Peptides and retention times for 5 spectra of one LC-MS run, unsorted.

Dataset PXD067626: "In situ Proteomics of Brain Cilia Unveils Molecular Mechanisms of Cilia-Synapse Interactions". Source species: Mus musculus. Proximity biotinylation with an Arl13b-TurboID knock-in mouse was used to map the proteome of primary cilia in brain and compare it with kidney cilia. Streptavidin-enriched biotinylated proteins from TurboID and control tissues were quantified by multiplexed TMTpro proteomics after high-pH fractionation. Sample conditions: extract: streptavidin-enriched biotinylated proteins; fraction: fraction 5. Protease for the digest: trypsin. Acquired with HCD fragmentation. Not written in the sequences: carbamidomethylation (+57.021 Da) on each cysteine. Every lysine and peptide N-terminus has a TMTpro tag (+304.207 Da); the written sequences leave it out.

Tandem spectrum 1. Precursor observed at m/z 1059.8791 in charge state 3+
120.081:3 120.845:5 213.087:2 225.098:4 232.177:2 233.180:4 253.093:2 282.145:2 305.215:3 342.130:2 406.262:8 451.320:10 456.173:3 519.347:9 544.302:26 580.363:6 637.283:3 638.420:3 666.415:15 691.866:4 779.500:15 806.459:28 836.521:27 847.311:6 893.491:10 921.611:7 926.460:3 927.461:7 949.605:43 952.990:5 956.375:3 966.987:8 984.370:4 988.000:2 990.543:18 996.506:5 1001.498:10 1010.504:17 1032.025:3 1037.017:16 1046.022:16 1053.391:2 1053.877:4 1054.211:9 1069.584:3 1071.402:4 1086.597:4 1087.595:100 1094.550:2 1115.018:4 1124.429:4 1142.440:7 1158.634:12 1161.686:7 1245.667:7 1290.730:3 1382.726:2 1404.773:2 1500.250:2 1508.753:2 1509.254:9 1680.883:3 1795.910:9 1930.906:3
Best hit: TLFLGIPDENFEDHSAPPSPEEK (very high, 99%)
Assignments:
immonium F	120.081
int PD	213.087
int HS	225.098
int DH	253.093
int PPS	282.145
tag ion	305.215
int PDE	342.130
b(1)	406.262
y(1)	451.320
int PDEN	456.173
b(2)	519.347
y(7)^2+	544.302
y(2)	580.363
int PPSPEE	637.283
a(3)	638.420
b(3)	666.415
y(10)^2+	691.866
b(4)	779.500
y(4)	806.459
b(5)	836.521
y(5)	893.491
a(6)	921.611
b(6)	949.605
b(14)^2+	966.987
y(6)	990.543
b(15)-H2O^2+	1001.498
b(15)^2+	1010.504
b(16)-H2O^2+	1037.017
b(16)^2+	1046.022
precursor-H2O^3+	1053.877
precursor-NH3^3+	1054.211
y(7)-H2O	1069.584
y(7)	1087.595
b(17)^2+	1094.550
y(17)^2+	1115.018
y(8)	1158.634
b(8)	1161.686
y(9)	1245.667
b(9)	1290.730
y(10)	1382.726
b(10)	1404.773
b(12)	1680.883
b(13)	1795.910
Elution time: 75.9 minutes

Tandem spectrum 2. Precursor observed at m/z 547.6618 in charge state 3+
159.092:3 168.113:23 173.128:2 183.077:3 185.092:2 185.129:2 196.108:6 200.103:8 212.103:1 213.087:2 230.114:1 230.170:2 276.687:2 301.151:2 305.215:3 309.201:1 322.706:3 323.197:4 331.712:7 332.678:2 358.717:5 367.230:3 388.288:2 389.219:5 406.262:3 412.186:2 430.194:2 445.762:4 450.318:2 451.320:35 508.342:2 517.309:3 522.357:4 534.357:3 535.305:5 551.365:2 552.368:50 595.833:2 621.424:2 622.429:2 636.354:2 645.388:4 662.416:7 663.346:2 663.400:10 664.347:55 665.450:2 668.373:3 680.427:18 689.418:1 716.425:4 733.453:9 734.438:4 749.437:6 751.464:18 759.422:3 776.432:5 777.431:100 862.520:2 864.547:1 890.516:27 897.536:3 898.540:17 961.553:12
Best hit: TEELIAQTK (very high, 99%)
Assignments:
int IA	185.129
int AQ	200.103
int QT-H2O	212.103
int QT	230.114
y(2)^2+	276.687
int AQT	301.151
tag ion	305.215
y(3)-H2O^2+	331.712
y(4)-H2O^2+	367.230
b(1)	406.262
y(1)	451.320
y(2)-H2O	534.357
b(2)	535.305
y(2)	552.368
a(3)	636.354
y(3)-H2O	662.416
y(3)-NH3	663.400
b(3)	664.347
y(3)	680.427
y(4)-H2O	733.453
y(4)-NH3	734.438
a(4)	749.437
y(4)	751.464
b(4)-H2O	759.422
b(4)	777.431
a(5)	862.520
y(5)	864.547
b(5)	890.516
b(6)	961.553
Elution time: 46.8 minutes

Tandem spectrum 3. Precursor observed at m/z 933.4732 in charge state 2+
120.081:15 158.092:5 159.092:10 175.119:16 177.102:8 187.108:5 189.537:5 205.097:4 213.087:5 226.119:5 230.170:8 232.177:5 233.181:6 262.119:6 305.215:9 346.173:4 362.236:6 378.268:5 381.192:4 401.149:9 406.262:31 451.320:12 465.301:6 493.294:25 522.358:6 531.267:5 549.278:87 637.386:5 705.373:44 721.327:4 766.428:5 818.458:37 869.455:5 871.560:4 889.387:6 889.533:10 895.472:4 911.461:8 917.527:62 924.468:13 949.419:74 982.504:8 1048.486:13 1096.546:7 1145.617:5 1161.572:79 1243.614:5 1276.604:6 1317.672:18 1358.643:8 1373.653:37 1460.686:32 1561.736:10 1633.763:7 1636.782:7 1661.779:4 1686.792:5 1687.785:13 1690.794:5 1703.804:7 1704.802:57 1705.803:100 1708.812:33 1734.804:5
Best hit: TSPDLVPMGDWTSR (very high, 99%)
Assignments:
y(1)-NH3	158.092
immonium W	159.092
y(1)	175.119
int PD	213.087
tag ion	305.215
y(3)-NH3	346.173
a(1)	378.268
int PMGD	401.149
b(1)	406.262
a(2)	465.301
b(2)	493.294
y(4)-H2O	531.267
y(4)	549.278
b(4)	705.373
y(6)	721.327
b(5)	818.458
a(6)	889.533
b(6)	917.527
precursor-H2O^2+	924.468
y(8)	949.419
y(9)	1048.486
b(8)	1145.617
y(10)	1161.572
y(11)	1276.604
b(10)	1317.672
y(12)	1373.653
y(13)	1460.686
Elution time: 69.2 minutes

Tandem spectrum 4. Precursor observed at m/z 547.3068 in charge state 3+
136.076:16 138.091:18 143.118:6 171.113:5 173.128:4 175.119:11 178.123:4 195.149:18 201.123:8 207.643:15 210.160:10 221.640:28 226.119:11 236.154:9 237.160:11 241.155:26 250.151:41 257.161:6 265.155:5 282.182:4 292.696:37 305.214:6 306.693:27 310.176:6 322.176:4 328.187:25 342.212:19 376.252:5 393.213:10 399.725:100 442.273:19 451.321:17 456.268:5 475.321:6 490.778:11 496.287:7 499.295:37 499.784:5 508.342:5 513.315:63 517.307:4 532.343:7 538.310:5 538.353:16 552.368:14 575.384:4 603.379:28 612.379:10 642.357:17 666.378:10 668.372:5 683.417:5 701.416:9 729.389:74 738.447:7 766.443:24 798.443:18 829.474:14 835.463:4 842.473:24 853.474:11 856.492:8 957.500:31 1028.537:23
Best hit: HGLADLSEPQLR (very high, 99%)
Assignments:
int GL-CO	143.118
int GL	171.113
int LS-CO	173.128
y(1)	175.119
int LS	201.123
b(1)^2+	221.640
int PQ	226.119
b(2)^2+	250.151
y(4)^2+	257.161
tag ion	305.214
b(3)^2+	306.693
b(4)^2+	342.212
b(5)^2+	399.725
b(1)	442.273
b(6)^2+	456.268
b(7)-H2O^2+	490.778
y(4)-NH3	496.287
b(2)	499.295
b(7)^2+	499.784
y(4)	513.315
b(3)	612.379
y(5)	642.357
b(4)	683.417
y(6)	729.389
b(5)	798.443
y(7)	842.473
y(8)	957.500
y(9)	1028.537
Elution time: 42.1 minutes

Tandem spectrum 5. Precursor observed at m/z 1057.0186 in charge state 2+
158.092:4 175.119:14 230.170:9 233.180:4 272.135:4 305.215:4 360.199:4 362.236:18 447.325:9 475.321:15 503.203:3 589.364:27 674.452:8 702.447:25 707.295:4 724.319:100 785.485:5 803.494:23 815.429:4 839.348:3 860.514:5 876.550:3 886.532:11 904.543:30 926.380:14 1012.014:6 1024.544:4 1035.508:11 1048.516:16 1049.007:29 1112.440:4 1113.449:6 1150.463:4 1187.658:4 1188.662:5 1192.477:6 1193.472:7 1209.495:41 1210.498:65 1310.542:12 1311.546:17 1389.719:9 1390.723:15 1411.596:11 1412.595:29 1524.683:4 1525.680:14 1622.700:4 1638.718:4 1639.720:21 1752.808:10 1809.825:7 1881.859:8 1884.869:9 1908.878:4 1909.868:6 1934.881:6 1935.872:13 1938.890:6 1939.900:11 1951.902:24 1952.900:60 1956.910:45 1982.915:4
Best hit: GLNLTTPGESDGFCANR (very high, 99%)
Assignments:
y(1)-NH3	158.092
y(1)	175.119
y(2)-NH3	272.135
tag ion	305.215
y(3)	360.199
b(1)	362.236
a(2)	447.325
b(2)	475.321
y(4)-NH3	503.203
b(3)	589.364
a(4)	674.452
b(4)	702.447
y(6)-NH3	707.295
y(6)	724.319
b(5)-H2O	785.485
b(5)	803.494
y(7)	839.348
a(6)	876.550
b(6)-H2O	886.532
b(6)	904.543
y(8)	926.380
y(10)	1112.440
b(9)	1187.658
b(9) 13C	1188.662
y(11)-NH3	1192.477
y(11)-NH3 13C	1193.472
y(11)	1209.495
y(12)	1310.542
y(12) 13C	1311.546
b(11)	1389.719
y(13)	1411.596
y(14)	1524.683
y(15)	1638.718
Elution time: 56.0 minutes